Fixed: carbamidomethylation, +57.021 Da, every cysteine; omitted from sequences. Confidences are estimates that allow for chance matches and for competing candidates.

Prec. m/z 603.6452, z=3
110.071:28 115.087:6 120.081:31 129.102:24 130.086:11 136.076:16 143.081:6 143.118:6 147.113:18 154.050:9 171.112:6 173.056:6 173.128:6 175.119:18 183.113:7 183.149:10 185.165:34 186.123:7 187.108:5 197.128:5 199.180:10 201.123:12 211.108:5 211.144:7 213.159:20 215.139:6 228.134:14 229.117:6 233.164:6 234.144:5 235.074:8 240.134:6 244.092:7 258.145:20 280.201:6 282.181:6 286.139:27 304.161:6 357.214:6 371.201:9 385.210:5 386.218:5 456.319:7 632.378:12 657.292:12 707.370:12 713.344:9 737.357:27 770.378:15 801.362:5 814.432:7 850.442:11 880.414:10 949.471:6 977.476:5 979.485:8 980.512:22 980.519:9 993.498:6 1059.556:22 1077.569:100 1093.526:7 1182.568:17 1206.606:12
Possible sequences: {"N(+0.98)GIVLSM(+15.99)PPIINGDHSK": 0.95}
Chemical formula: C78H129N21O26S
Calculated monoisotopic mass: 1807.9138 Da
Precursor error: -0.0 ppm
Bond coverage: 10 of 16
Precursor neutral mass: 1807.914 Da
Residues the ladder does not order: N1-G2, L5-M7, P9-I10, N12-D14
Assigned peaks: imm(H) (110.071), y1-H2O (129.102), y1-NH3 (130.086), y1 (147.113), b2 (173.056), y2 (234.144), a3 (258.145), b3 (286.139), a4 (357.214), y3 (371.201), b4 (385.210), y6 (657.292), y7 (770.378), y9 (980.519), y10-H2O (1059.556), y10 (1077.569)

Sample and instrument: The study's record names Spodoptera frugiperda and Trichoplusia ni. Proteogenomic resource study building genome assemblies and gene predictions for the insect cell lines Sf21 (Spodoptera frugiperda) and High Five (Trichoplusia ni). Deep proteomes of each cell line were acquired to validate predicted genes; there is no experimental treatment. The digest was prepared with trypsin. Where isotope peaks gave a fragment's charge, it was converted to its singly charged m/z.